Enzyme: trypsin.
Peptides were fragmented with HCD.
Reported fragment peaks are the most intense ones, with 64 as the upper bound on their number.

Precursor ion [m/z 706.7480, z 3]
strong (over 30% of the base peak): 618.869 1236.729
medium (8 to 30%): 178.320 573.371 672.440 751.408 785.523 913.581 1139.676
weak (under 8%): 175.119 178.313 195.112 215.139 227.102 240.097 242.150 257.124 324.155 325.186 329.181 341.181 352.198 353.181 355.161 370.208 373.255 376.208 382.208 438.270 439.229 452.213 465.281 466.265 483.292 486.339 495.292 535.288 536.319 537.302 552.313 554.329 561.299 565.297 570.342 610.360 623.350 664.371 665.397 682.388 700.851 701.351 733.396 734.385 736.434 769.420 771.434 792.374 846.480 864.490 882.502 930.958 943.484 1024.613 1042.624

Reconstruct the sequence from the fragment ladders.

The precursor ion (m/z 706.7480, charge 3+) has a neutral mass of 2117.222 Da.

y series, C-terminal end first, starting from the mass of water plus a proton (19.018):
y1 175.119: +156.101 = R
y3 373.255: +198.136 = possibly V + V
y4 486.339: +113.084 = L/I
y5 573.371: +87.032 = S
y6 672.440: +99.069 = V
y7 785.523: +113.083 = L/I
y8 913.581: +128.058 = Q
y9 1042.624: +129.043 = E
y10 1139.676: +97.052 = P
y11 1236.729: +97.053 = P
Delta mass, final y ion to intact peptide (MH+): 881.50 = an unassigned stretch

b ions read from the N-terminal end; the starting point is a proton (1.007):
b2 257.124: +256.117 = possibly Q + Q
b3 370.208: +113.084 = L/I
b4 483.292: +113.084 = L/I
b5 554.329: +71.037 = A
b6 682.388: +128.059 = Q
b7 769.420: +87.032 = S
b8 882.502: +113.082 = L/I

Result: <gap 256.117>LLAQSLPPEQLVSL<gap 198.136>R, incomplete where a mass is shown. Leu and Ile weigh the same, so both are written L.

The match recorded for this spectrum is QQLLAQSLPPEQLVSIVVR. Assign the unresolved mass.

256.117 Da is QQ, whose residues add up to 256.117.
198.136 Da is VV, whose residues add up to 198.137.
Whole peptide: calculated 2117.221 Da, measured 2117.222.

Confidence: very high
Marked peaks: {"175.12": "y1", "373.26": "y3", "486.34": "y4", "573.37": "y5", "672.44": "y6", "785.52": "y7", "913.58": "y8", "1042.62": "y9", "1139.68": "y10", "570.34": "y10^2", "1236.73": "y11", "618.87": "y11^2", "257.12": "b2", "370.21": "b3", "483.29": "b4", "554.33": "b5", "682.39": "b6", "769.42": "b7", "882.50": "b8", "1024.61": "y9-18", "610.36": "y11-17^2", "240.10": "b2-17", "352.20": "b3-18", "353.18": "b3-17", "465.28": "b4-18", "466.27": "b4-17", "536.32": "b5-18", "537.30": "b5-17", "664.37": "b6-18", "751.41": "b7-18", "864.49": "b8-18", "195.11": "PP internal", "227.10": "PE internal", "242.15": "QL internal", "324.16": "PPE internal", "329.18": "QSL internal", "355.16": "PEQ internal", "452.21": "PPEQ internal", "565.30": "PPEQL internal"}